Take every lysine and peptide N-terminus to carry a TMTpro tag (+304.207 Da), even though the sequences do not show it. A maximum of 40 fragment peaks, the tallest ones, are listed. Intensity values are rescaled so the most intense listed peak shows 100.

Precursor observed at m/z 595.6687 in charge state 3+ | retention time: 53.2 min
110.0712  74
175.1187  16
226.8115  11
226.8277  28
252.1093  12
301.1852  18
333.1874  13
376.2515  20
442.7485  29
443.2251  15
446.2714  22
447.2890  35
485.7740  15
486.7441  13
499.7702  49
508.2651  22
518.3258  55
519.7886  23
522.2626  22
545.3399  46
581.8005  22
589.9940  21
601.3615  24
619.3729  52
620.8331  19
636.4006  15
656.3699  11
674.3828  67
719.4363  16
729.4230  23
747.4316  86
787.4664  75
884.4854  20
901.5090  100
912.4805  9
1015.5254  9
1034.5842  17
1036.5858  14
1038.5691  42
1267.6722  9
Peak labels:
| m/z | ion |
|---|---|
| 901.5090 | y(8) |
| 747.4316 | b(5) |
| 787.4664 | y(7) |
| 110.0712 | immonium H |
| 674.3828 | y(6) |
| 518.3258 | b(3) |
| 619.3729 | b(4) |
| 499.7702 | b(7)++ |
| 545.3399 | y(5) |
| 1038.5691 | y(9) |
| 447.2890 | b(2) |
| 442.7485 | b(6)++ |
| 601.3615 | b(4)-H2O |
| 519.7886 | y(9)++ |
| 729.4230 | b(5)-H2O |
| 446.2714 | y(4) |
| 589.9940 | precursor-NH3+++ |
| 376.2515 | b(1) |
| 884.4854 | b(6) |
| 620.8331 | b(9)++ |
| 719.4363 | a(5) |
| 175.1187 | y(1) |
| 333.1874 | y(3) |
| 252.1093 | int HN |
| 656.3699 | y(6)-H2O |
| 1267.6722 | y(11) |
Proposed peptides:
1) AAATQHNLEVLASR	99%
Bonds covered: 12 of 13

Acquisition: The protease here was trypsin. Measurements were performed with Orbitrap Fusion Lumos as the instrument.